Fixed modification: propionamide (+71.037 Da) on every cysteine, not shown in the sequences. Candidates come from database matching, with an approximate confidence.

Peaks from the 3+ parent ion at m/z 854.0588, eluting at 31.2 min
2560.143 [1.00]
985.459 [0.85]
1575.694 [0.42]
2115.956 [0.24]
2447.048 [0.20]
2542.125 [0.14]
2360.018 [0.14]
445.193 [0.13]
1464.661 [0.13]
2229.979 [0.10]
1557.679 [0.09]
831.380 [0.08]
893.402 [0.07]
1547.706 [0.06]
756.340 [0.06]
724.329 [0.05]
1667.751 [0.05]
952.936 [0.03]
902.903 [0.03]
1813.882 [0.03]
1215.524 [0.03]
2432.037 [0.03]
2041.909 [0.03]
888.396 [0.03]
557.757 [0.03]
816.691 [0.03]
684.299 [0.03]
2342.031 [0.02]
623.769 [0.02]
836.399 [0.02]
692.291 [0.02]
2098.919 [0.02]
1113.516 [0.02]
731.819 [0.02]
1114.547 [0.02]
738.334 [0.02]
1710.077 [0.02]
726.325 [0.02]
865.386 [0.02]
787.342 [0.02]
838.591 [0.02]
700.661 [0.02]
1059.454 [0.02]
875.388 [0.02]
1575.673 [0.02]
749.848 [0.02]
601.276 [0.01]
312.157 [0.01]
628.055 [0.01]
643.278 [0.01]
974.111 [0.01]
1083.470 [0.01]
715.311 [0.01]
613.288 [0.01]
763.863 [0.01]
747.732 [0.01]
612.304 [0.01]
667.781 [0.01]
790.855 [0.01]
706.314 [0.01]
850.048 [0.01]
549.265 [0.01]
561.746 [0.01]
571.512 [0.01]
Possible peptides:
  ISEDPDVHPEAEQQPGPESGEGQK | 90%
PTMs: none; Monoisotopic mass: 2559.1361 Da; Precursor mass error: +7.2 ppm; Cleavages seen: 9 of 23; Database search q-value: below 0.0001; Species: Homo sapiens; Observed mass: 2559.155 Da; Stretches of unproven order: E3-D4, P5-V7, P9-Q13, P17-K24
Annotated peaks:
* 312.157 = b3-H2O
* 445.193 = b4
* 715.311 = b13-H2O++
* 724.329 = b13++
* 738.334 = b7-H2O
* 756.340 = b7
* 787.342 = y22+++
* 831.380 = y8
* 865.386 = b16++
* 875.388 = b8-H2O
* 888.396 = y9
* 893.402 = b8
* 902.903 = y17++
* 985.459 = y10
* 1113.516 = y11
* 1215.524 = y23-NH3++
* 1557.679 = b14-H2O
* 1575.694 = b14
* 1667.751 = y16
* 2098.919 = y20-NH3
* 2115.956 = y20
* 2342.031 = y22-H2O
* 2360.018 = y22
* 2447.048 = y23
* 2560.143 = parent

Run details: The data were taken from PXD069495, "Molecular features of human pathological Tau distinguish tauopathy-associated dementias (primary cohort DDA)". The sample material stems from Homo sapiens. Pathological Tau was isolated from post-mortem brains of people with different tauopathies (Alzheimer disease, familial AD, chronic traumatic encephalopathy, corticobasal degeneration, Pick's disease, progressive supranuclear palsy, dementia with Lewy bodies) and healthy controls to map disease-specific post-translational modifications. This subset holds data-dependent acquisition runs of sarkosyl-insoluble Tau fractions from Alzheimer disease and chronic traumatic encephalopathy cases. Sample details: material: cerebral cortex; clinical group: chronic traumatic encephalopathy; extract: sarkosyl-insoluble fraction. The protein sample was treated with trypsin for digestion. The peptides were measured on timsTOF Pro.